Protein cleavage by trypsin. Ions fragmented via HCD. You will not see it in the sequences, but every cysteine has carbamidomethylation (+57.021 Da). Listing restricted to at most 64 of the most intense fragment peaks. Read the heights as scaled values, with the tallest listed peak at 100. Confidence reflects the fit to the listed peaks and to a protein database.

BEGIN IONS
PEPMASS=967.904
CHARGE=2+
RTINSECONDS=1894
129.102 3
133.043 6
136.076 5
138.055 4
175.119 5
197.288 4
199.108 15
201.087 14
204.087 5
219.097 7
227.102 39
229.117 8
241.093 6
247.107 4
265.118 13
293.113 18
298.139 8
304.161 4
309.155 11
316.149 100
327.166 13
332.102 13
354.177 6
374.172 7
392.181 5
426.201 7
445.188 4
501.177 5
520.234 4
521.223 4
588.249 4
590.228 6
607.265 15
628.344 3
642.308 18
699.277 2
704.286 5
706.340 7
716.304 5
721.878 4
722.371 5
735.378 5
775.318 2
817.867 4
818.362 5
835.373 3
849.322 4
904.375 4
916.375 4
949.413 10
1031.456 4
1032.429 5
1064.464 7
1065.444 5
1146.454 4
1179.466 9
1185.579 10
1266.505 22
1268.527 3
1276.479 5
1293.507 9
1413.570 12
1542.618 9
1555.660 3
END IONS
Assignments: 219.097: y2 +EA; 316.149: y3 +P; 642.308: y6 +PTQ; 1031.456: y10; 332.102: b3 +NGC; 445.188: b4 +I; 704.286: b6 +CV; 775.318: b7 +A; 904.375: b8 +E; 1032.429: b10 +GA; 1146.454: b11 +N; 1293.507: b12 +M[Oxidation]; 201.087: y2-H2O; 298.139: y3-H2O; 426.201: y4-H2O; 1276.479: b12-NH3; 1555.660: b15-CH4SO; 309.155: internal PTQ-H2O; 327.166: internal PTQ; 133.043: C(cam) immonium
Candidates, best first:
  NGCICVAEGANM[Oxidation]PTQPEA [0.99]
Formula: C76H123N23O30S3
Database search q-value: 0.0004
Taxon: Stylophora pistillata
Peptide ends: one end was not made by the enzyme